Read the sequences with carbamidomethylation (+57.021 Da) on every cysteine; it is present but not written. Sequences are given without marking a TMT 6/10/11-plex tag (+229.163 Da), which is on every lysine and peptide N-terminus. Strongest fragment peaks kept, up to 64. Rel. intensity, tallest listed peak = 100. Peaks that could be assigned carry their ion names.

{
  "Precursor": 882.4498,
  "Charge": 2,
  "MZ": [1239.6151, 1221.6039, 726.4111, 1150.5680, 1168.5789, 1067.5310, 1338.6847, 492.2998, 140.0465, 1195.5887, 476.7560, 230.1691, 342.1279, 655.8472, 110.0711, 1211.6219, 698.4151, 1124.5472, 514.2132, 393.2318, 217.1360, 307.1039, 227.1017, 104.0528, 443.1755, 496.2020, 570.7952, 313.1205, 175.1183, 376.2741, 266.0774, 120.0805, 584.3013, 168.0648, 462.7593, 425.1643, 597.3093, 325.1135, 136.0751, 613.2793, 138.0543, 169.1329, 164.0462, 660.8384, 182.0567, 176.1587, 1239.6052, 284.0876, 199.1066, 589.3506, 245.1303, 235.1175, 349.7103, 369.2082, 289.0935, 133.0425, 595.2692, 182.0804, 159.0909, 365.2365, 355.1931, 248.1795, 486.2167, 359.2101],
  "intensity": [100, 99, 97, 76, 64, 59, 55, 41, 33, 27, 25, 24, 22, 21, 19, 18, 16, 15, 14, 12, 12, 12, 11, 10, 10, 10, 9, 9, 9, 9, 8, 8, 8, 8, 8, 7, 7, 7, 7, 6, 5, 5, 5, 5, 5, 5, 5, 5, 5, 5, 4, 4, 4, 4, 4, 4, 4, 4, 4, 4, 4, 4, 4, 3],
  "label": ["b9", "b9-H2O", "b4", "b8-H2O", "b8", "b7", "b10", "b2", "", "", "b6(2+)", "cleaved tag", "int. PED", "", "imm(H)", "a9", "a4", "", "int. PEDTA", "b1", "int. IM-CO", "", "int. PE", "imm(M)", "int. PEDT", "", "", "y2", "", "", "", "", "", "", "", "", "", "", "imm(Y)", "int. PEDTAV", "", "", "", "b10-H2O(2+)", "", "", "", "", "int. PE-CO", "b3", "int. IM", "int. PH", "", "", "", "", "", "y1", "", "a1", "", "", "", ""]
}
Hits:
* YVPHPEDTAVIMY	very strong
Molecular formula: C79[13C]4H123N16[15N]O23S
Precursor error: +2.7 ppm
Bond coverage: 11 of 12
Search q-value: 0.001
Protein: long-chain-fatty-acid--CoA ligase (NEMVEDRAFT_v1g195566, A7T2D4)
Protein positions: 262-274

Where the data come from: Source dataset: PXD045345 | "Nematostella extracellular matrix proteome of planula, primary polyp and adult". The sample analysed here came from Nematostella vectensis. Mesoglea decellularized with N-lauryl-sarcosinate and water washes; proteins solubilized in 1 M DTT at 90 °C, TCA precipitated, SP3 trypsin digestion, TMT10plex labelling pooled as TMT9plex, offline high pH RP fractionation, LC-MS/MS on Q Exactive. Conditions of this sample: material: decellularized mesoglea (extracellular matrix). The digesting enzyme was trypsin. Note that the instrument was Q Exactive.